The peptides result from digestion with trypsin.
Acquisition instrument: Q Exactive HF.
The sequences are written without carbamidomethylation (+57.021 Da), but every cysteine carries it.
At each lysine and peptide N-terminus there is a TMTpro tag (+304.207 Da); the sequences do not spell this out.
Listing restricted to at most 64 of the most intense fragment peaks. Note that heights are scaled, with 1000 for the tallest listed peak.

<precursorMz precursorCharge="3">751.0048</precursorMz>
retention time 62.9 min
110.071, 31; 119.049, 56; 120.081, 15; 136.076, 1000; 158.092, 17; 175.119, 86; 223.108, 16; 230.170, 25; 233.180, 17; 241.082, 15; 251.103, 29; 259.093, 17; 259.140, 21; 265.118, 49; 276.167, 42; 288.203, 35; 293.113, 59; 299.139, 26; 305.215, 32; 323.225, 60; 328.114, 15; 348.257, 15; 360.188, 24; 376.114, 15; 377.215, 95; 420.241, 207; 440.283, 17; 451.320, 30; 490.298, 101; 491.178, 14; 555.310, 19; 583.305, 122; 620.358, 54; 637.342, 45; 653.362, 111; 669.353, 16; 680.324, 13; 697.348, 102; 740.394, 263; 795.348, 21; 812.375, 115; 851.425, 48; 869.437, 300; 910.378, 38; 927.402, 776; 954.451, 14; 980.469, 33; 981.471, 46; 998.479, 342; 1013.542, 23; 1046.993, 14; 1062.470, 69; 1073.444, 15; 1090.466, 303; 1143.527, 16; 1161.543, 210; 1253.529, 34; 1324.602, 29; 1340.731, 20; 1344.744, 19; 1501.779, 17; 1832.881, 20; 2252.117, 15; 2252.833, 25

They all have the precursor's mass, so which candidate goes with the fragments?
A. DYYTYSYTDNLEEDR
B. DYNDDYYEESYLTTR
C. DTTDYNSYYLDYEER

Final answer: B, DYNDDYYEESYLTTR. Matched ions (b and y): 3 for A, 17 for B and 2 for C.

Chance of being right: 0.99
Ions assigned:
- 136.076: imm. Y
- 158.092: y1-NH3+
- 175.119: y1+
- 223.108: int SY-CO
- 241.082: int EE-H2O
- 251.103: int SY
- 259.093: int EE
- 259.140: y2-NH3+
- 265.118: int YE-CO
- 276.167: y2+
- 293.113: int YE
- 305.215: tag ion
- 360.188: y3-NH3+
- 377.215: y3+
- 420.241: b1+
- 490.298: y4+
- 555.310: a2+
- 583.305: b2+
- 653.362: y5+
- 669.353: a3+
- 680.324: b3-NH3+
- 697.348: b3+
- 740.394: y6+
- 795.348: b4-NH3+
- 812.375: b4+
- 851.425: y7-H2O+
- 869.437: y7+
- 910.378: b5-NH3+
- 927.402: b5+
- 980.469: y8-H2O+
- 998.479: y8+
- 1062.470: a6+
- 1073.444: b6-NH3+
- 1090.466: b6+
- 1143.527: y9-H2O+
- 1161.543: y9+
- 1253.529: b7+
- 1324.602: y10+